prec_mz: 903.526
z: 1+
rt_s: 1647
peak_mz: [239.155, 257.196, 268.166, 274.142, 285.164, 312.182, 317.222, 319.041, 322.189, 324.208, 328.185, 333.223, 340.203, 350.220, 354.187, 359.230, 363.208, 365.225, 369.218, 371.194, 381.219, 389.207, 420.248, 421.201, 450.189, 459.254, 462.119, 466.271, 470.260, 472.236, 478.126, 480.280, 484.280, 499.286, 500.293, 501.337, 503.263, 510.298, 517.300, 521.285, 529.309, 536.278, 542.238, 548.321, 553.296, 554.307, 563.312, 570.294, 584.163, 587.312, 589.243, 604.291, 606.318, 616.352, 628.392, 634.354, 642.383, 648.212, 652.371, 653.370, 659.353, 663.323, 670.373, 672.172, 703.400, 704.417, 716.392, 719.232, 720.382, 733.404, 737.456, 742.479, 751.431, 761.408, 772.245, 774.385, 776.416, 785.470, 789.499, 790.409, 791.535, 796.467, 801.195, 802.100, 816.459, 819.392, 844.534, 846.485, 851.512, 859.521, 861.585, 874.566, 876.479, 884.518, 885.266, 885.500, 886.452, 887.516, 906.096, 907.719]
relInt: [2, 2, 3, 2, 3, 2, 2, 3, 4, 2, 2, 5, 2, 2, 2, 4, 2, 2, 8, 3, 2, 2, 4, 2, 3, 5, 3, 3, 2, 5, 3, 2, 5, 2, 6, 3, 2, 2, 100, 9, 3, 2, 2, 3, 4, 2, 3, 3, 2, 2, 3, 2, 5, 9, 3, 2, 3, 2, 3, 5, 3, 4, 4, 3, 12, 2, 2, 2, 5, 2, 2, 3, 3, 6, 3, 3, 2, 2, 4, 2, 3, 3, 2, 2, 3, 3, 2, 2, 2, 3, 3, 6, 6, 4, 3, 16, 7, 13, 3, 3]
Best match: SLSVPSVSK (near certain)
Modified residues: none
Molecular formula: C39H70N10O14
Monoisotopic mass: 902.5073 Da
Bonds covered: 7 of 8
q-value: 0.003
Organism: Homo sapiens
Fragment ions:
  274.142 internal SVS
  333.223 y3
  369.218 b4-18
  371.194 internal SVPS
  420.248 y4
  466.271 b5-18
  484.280 b5
  499.286 y5-18
  517.300 y5
  553.296 b6-18
  554.307 b6-18 M+1
  616.352 y6
  642.383 a7
  652.371 b7-18
  670.373 b7
  703.400 y7
  816.459 y8
  885.500 precursor-18

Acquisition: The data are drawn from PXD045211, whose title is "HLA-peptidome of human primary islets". The specimen is from Homo sapiens. Sample details: material: pancreatic islets; clinical group: non-diabetic donor; treatment: none (untreated); extract: HLA class I-bound peptides (W6/32 immunoprecipitation). Digestion protocol: none (no protease). Measurements were performed with timsTOF SCP as the instrument.